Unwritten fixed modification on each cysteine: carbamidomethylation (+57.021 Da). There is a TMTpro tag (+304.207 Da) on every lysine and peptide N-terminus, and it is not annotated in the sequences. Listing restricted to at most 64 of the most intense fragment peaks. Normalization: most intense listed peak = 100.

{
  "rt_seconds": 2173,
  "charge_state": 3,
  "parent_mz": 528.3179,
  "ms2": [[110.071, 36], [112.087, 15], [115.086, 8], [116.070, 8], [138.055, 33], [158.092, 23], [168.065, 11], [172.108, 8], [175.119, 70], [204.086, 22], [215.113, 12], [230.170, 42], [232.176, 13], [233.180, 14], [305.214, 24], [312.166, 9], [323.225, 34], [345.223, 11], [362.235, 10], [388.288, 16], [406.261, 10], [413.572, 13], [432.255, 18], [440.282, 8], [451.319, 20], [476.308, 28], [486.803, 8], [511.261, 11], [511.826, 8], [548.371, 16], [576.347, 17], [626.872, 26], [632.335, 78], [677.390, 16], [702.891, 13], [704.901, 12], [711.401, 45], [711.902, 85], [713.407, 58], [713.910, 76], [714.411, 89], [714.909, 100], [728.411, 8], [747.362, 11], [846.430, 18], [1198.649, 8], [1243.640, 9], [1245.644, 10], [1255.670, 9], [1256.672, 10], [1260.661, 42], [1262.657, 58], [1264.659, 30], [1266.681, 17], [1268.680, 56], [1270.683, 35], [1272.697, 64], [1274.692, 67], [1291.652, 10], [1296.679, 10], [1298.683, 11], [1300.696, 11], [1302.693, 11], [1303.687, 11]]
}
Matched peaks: 175.12: y1 +R, 432.26: y4 +TVG, 632.34: y6 +AE, 747.36: y7 +D, 846.43: y8 +V, 476.31: b3(2+) +KVD, 511.83: b4(2+) +A, 576.35: b5(2+) +E, 626.87: b6(2+) +T, 158.09: y1-NH3, 215.11: y2-NH3, 112.09: imm. R-NH3, 305.21: cleaved tag
Top candidate: KVDAETVGR
Est. probability: 99%
Formula: C56[13C]14H121N15[15N]4O21; Calculated monoisotopic mass: 1581.9336 Da; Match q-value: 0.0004; From protein: Uridine 5'-monophosphate synthase (UMPS, P11172); Protein positions: 188-196; Organism: Homo sapiens

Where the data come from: This sample is of Homo sapiens origin. Digest: trypsin. Fragment spectra were generated by HCD and measured on Orbitrap Exploris 480.